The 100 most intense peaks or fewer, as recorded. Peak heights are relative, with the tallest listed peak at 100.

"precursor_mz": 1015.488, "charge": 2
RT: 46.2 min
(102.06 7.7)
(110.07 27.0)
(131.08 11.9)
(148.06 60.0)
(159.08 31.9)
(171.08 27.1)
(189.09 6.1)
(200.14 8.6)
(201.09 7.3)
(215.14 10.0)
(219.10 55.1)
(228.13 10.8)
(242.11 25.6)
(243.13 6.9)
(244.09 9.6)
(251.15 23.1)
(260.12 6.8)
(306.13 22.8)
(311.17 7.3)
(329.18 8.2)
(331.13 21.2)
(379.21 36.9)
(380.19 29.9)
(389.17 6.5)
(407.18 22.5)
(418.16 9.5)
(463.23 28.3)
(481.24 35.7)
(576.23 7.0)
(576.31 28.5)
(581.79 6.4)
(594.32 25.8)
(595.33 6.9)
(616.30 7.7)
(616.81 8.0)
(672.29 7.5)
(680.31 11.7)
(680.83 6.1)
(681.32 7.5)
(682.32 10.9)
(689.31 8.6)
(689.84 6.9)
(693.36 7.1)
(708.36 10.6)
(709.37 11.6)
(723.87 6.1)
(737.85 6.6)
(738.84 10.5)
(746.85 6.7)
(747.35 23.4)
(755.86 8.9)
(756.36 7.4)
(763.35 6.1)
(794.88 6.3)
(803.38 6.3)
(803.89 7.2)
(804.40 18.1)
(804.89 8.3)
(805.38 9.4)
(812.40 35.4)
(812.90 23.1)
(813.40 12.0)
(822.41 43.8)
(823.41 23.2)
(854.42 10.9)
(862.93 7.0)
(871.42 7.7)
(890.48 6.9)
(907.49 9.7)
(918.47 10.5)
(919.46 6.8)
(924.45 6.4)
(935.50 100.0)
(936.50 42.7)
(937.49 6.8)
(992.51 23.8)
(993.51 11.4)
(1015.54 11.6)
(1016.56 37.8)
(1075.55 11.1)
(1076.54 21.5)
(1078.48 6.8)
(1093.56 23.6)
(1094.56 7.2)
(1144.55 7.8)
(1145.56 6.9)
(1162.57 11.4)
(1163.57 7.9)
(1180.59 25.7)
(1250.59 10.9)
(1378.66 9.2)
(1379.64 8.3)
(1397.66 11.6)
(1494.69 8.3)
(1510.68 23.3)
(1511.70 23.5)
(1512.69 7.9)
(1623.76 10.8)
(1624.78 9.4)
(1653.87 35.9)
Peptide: LEHTINNLGTSSENLTSAE
Certainty: secure
Alternatives: nothing close
Formula: C83H136N24O35
Intensity explained: 73%
Cleavages seen: 16 of 18
Observed mass: 2028.961 Da
Peptide ends: one end was not made by the enzyme
Residues whose order the peaks leave open: L1-E2, E13-N14
Fragment matches: 148.06: y1 +E, 219.10: y2 +A, 306.13: y3 +S, 407.18: y4 +T, 763.35: y7 +ENL, 243.13: b2 +LE, 380.19: b3 +H, 481.24: b4 +T, 594.32: b5 +I, 708.36: b6 +N, 822.41: b7 +N, 935.50: b8 +L, 992.51: b9 +G, 1093.56: b10 +T, 1180.59: b11 +S, 755.86: b14++ +SEN, 812.40: b15++ +L, 862.93: b16++ +T, 201.09: y2-H2O, 389.17: y4-H2O, 616.30: y6-H2O, 463.23: b4-H2O, 576.31: b5-H2O, 804.40: b7-H2O, 805.38: b7-NH3, 918.47: b8-NH3, 1075.55: b10-H2O, 1076.54: b10-NH3, 1162.57: b11-H2O, 581.79: b11-H2O++, 1250.59: b12-NH3, 1378.66: b13-H2O, 1379.64: b13-NH3, 689.84: b13-H2O++, 746.85: b14-H2O++, 747.35: b14-NH3++, 803.89: b15-NH3++, 854.42: b16-NH3++, 215.14: a2, 131.08: int GT-CO, 159.08: int GT, 171.08: int TS-H2O, 189.09: int TS, 200.14: int IN-CO, 228.13: int IN, 242.11: int TSA-H2O, 244.09: int EN, 260.12: int TSA, 311.17: int TIN-H2O, 329.18: int TIN, 331.13: int SEN, 418.16: int SSEN, 102.06: Imm-E, 110.07: Imm-H, 595.33: b5 iso1, 756.36: b14++ iso1, 812.90: b15++ iso1, 813.40: b15++ iso2, 823.41: b7 iso1, 936.50: b8 iso1, 993.51: b9 iso1, 1094.56: b10 iso1, 1163.57: b11-H2O iso1

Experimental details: Source species: Bacillus amyloliquefaciens. Sample conditions: strain: Ba168 (CGMCC 6462); material: culture supernatant proteins; medium: inorganic nitrogen medium (glucose, ammonium sulfate); time: 72 h; extract: ammonium sulfate precipitate, tryptic digest. Digestion: trypsin. Measured on Q Exactive.